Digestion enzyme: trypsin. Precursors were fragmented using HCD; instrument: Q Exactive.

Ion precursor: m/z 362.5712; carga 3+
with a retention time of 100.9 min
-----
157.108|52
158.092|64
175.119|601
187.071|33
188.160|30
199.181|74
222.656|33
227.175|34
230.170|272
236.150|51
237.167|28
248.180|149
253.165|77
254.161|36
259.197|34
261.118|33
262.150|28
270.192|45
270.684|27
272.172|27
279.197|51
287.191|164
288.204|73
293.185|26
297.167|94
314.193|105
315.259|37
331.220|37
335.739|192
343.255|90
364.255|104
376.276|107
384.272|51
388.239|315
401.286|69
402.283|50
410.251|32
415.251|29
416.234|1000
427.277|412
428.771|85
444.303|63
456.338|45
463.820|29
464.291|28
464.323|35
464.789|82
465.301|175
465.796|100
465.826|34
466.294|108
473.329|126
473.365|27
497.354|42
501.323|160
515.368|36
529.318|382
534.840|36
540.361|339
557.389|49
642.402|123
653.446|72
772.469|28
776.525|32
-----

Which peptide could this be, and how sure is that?
  (+229.16)-GEILLRR (firm)

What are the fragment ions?
157.108 -> y1-H2O+, 158.092 -> y1-NH3+, 175.119 -> y1+, 199.181 -> int. IL-CO, 222.656 -> y3++, 227.175 -> int. IL, 230.170 -> cleaved tag, 259.197 -> a1+, 270.192 -> int. LR, 270.684 -> y4-NH3++, 279.197 -> y4++, 287.191 -> b1+, 314.193 -> y2-NH3+, 331.220 -> y2+, 335.739 -> y5++, 388.239 -> a2+, 416.234 -> b2+, 427.277 -> y3-NH3+, 444.303 -> y3+, 501.323 -> a3+, 529.318 -> b3+, 540.361 -> y4-NH3+, 557.389 -> y4+, 642.402 -> b4+, 653.446 -> y5-NH3+